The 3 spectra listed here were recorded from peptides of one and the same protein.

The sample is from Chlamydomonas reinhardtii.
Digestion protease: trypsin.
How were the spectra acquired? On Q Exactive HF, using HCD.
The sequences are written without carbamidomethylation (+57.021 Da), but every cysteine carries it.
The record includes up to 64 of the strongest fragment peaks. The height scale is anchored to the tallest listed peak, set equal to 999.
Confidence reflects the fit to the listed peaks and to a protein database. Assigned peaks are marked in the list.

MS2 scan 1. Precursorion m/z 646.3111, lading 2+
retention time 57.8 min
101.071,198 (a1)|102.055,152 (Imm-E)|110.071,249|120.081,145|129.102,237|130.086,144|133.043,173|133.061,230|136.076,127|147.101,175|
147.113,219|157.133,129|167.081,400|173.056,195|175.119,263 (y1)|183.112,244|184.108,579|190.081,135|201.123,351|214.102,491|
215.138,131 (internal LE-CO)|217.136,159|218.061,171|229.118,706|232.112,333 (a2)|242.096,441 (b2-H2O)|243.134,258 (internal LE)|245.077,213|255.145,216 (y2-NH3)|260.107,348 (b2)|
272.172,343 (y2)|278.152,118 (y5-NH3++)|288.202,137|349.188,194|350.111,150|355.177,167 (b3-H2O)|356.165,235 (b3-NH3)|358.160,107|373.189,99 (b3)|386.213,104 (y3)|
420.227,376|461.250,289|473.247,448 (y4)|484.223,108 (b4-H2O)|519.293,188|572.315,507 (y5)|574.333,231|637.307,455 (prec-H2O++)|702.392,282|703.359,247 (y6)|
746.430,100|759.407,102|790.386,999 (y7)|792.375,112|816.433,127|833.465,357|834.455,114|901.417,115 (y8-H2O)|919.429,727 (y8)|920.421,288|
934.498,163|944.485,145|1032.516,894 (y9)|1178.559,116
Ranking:
  QMLESMVSNPR - almost certain

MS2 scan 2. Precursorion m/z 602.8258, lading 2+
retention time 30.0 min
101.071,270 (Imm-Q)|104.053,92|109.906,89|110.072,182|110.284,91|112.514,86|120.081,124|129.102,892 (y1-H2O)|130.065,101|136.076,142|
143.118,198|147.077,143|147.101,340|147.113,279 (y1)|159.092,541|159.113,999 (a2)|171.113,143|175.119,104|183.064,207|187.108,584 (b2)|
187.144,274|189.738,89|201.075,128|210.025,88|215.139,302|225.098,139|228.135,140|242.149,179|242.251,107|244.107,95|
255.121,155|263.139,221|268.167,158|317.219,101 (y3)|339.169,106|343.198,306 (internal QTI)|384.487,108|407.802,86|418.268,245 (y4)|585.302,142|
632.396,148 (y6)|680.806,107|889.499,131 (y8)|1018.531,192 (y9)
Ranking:
  SVEEQTITAVK - almost certain

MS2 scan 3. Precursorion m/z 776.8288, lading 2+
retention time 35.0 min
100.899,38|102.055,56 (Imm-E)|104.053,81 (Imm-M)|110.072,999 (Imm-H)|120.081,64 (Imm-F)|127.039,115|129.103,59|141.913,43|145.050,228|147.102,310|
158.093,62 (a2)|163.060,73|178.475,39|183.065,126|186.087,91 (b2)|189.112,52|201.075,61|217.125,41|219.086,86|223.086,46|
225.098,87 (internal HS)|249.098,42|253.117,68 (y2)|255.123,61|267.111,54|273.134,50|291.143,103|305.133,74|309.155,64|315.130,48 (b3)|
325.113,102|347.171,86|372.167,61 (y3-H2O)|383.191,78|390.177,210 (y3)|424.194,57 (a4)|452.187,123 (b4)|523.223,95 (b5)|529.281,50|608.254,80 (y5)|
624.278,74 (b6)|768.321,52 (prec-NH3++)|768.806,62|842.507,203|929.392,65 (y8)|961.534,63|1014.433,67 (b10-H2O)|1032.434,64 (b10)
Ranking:
  NAEHATSYASMHSF - almost certain

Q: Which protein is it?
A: Pyruvate kinase (CHLRE_05g234700v5, A0A2K3DST4).